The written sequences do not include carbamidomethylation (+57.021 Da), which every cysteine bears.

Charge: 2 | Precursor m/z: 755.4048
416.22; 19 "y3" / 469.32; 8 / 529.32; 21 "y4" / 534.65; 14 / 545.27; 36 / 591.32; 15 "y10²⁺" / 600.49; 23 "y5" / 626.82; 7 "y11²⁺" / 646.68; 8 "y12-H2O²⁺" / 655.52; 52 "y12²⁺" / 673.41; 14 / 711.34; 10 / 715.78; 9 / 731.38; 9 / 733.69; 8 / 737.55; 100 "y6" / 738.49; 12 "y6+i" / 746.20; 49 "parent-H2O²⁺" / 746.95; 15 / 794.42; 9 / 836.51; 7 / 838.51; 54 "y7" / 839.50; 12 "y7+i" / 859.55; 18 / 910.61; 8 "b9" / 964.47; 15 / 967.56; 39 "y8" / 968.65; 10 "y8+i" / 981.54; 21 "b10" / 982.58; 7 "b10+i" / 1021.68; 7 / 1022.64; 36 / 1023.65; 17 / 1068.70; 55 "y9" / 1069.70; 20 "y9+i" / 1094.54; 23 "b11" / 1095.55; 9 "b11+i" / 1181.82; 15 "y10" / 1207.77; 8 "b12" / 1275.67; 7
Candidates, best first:
1. AEGALTETHAILQR 99%
Modifications: none
Molecular formula: C64H108N20O22
Precursor error: +0.2 ppm
Intensity explained: 71%
Bonds covered: 11 of 13
Organism: Bacillus subtilis
Observed mass: 1508.795 Da
Order not shown by the fragments: A1-E2, Q13-R14

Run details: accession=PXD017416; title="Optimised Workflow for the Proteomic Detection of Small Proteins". Biological source: Bacillus subtilis subsp. subtilis str. 168. Conditions of this sample: strain: 168 trp+; material: cells; extract: trypsin digest; method: LTQ Orbitrap Elite, CID. Enzyme used for proteolysis: trypsin. Fragmentation | CID. Fragments were measured at unit resolution, so match them within 0.5 m/z.